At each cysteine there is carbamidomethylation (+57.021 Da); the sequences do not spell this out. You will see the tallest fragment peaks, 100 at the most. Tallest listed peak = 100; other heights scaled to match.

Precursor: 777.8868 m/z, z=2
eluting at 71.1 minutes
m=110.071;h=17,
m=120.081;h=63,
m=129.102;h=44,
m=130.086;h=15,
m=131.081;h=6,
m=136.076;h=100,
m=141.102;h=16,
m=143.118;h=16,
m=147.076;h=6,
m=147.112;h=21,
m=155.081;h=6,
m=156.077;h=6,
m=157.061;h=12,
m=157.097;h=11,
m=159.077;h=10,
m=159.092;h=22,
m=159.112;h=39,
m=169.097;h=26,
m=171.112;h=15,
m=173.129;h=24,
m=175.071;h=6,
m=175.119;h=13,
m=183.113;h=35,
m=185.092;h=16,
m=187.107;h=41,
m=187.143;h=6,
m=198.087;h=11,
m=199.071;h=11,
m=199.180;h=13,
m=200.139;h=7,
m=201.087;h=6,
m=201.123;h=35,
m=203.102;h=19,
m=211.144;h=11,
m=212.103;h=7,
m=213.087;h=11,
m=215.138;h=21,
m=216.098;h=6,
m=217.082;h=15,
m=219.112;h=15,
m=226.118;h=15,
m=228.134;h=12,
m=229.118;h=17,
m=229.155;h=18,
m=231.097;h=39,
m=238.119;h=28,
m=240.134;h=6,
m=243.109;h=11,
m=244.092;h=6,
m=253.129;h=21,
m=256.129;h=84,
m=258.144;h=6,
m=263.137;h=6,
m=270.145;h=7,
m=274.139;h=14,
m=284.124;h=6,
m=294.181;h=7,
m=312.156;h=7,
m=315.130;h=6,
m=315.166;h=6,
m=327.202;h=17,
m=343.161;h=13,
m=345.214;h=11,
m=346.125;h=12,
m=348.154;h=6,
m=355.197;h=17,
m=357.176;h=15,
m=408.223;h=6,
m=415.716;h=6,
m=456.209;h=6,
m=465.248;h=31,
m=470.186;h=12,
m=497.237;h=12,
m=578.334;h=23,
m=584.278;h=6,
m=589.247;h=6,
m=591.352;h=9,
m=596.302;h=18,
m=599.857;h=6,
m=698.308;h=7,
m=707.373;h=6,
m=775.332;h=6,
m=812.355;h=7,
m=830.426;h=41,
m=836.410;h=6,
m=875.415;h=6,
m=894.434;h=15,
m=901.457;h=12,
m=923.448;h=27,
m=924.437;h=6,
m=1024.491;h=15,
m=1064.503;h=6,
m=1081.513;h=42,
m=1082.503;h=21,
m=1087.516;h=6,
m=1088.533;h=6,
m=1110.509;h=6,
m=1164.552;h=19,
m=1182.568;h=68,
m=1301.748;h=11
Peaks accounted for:
* 147.112 = y1
* 294.181 = y2
* 408.223 = y3
* 465.248 = y4
* 707.373 = y6
* 836.410 = y7
* 923.448 = y8
* 1024.491 = y9
* 1081.513 = y10
* 1182.568 = y11
* 187.107 = b2
* 274.139 = b3
* 129.102 = y1-H2O
* 130.086 = y1-NH3
* 1164.552 = y11-H2O
* 169.097 = b2-H2O
* 256.129 = b3-H2O
* 355.197 = b4-H2O
* 159.112 = a2
* 240.134 = VTG-H2O internal
* 258.144 = VTG internal
* 346.125 = SEE internal
* 120.081 = F immonium
Match: VSSVTGTSEELGNFK
ID confidence: very high
Competing matches: none
Elemental formula: C66H107N17O26
Monoisotopic mass: 1553.7573 Da
Cleavages seen: 12 of 14
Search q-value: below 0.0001
From protein: Mannosyl-oligosaccharide glucosidase isoform X1 (mogs, A0AC58JCS0)
Neutral mass: 1553.759 Da

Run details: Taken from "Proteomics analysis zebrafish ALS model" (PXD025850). organism=Danio rerio. Digestion was done with trypsin. MS/MS acquired on Q Exactive.